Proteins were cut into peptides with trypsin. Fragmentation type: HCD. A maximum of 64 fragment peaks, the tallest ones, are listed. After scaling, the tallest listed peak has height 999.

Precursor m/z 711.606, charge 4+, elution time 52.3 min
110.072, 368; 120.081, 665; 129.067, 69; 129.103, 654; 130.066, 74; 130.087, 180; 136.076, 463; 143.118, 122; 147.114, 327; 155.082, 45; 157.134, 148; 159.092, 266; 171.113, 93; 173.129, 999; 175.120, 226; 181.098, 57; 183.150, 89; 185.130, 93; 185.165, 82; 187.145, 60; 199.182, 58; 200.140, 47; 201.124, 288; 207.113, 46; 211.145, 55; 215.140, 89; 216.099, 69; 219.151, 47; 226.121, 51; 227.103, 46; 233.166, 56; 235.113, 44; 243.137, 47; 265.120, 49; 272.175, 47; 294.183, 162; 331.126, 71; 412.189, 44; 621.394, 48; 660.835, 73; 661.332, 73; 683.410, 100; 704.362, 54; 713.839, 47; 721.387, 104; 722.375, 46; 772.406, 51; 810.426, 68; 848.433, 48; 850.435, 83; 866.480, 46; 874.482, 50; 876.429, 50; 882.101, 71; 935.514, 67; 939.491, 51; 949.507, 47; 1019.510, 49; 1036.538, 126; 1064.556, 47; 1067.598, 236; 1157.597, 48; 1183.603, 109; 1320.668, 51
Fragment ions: {"Imm-H": 110.07, "Imm-F": 120.08, "y1-H2O": 129.10, "y1-NH3": 130.09, "AV-CO internal": 143.12, "y1": 147.11, "LA-CO internal": 157.13, "Imm-W": 159.09, "AV internal": 171.11, "a2": 173.13, "LA internal": 185.13, "LT-CO internal": 187.15, "b2": 201.12, "LT internal": 215.14, "TN internal": 216.10, "LE internal": 243.14, "y2": 294.18, "TND internal": 331.13, "y11++": 660.84, "y11++ 13C": 661.33, "y6-NH3": 704.36, "y6": 721.39, "y7": 850.44, "y15++": 866.48, "y8": 949.51, "y9-NH3": 1019.51, "y9": 1036.54, "y10": 1183.60, "y11": 1320.67}
ID: SLTNDWEEHLAVKHFSVEGQLEFK (prob. 90%)
Explained intensity: 67% | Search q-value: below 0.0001 | Observed mass: 2842.395 Da | Order taken from the database: S1-L2, T3-H9, L10-K13, G19-E22